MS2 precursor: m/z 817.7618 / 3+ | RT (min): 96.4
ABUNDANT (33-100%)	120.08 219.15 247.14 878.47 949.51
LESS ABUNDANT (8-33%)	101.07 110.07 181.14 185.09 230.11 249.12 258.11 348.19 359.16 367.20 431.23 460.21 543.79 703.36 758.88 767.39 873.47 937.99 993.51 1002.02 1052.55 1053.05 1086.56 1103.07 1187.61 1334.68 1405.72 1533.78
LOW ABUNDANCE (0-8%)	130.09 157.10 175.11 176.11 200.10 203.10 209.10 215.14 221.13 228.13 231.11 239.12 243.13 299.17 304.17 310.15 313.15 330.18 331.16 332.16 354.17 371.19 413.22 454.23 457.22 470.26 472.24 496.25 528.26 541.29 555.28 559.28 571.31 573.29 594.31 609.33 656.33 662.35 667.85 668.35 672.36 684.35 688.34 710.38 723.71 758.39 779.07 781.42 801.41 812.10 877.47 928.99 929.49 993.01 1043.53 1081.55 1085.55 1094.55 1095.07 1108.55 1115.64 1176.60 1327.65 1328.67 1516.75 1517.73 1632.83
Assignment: VFTTQELVQAFTHAPATLEADR[Label:13C(6)] [very strong, 99%]
Modified residues: a heavy SILAC label on R22
Formula: C103[13C]6H169N29O35
Theoretical neutral mass: 2450.2537 Da
Intensity explained: 89%
Source protein: Activator of 90 kDa heat shock protein ATPase homolog 1 (AHSA1, O95433)
Species: Homo sapiens
Fragment annotation: [(101.07, "immonium Q"), (110.07, "immonium H"), (120.08, "immonium F"), (175.11, "int TT-CO"), (181.14, "y1"), (185.09, "int TT-H2O"), (200.10, "int QA"), (203.10, "int TT"), (209.10, "int HA"), (215.14, "int TL"), (219.15, "a2"), (221.13, "int FT-CO"), (228.13, "int VQ"), (230.11, "int TQ"), (231.11, "int FT-H2O"), (239.12, "int TH"), (243.13, "int EL"), (247.14, "b2"), (249.12, "int FT"), (258.11, "int QE"), (299.17, "int VQA"), (310.15, "int THA"), (330.18, "b3-H2O"), (348.19, "b3"), (359.16, "int TQE"), (367.20, "y3"), (371.19, "int QEL"), (431.23, "b4-H2O"), (457.22, "int AFTH"), (460.21, "int TTQE"), (470.26, "int QELV"), (472.24, "int TQEL"), (496.25, "y4"), (543.79, "y10++"), (559.28, "b5-H2O"), (594.31, "y11++"), (609.33, "y5"), (667.85, "y12++"), (668.35, "y12++ isotope"), (688.34, "b6-H2O"), (703.36, "y13++"), (710.38, "y6"), (758.39, "y14-H2O++"), (758.88, "y14-NH3++"), (767.39, "y14++"), (781.42, "y7"), (801.41, "b7-H2O"), (873.47, "y16++"), (878.47, "y8"), (928.99, "y17-H2O++"), (929.49, "y17-NH3++"), (937.99, "y17++"), (949.51, "y9"), (993.01, "y18-H2O++"), (993.51, "y18-NH3++"), (1002.02, "y18++"), (1043.53, "y19-H2O++"), (1052.55, "y19++"), (1053.05, "y19++ isotope"), (1086.56, "y10"), (1094.55, "y20-NH3++"), (1103.07, "y20++"), (1176.60, "y21++"), (1187.61, "y11"), (1334.68, "y12"), (1405.72, "y13"), (1516.75, "y14-NH3"), (1533.78, "y14"), (1632.83, "y15")]

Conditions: Source species: Homo sapiens. The sample: strain: SNU-16; material: cells; health: stomach cancer; fraction: fraction 6. Digestion protease: trypsin. How were the spectra acquired? On Q Exactive, using HCD.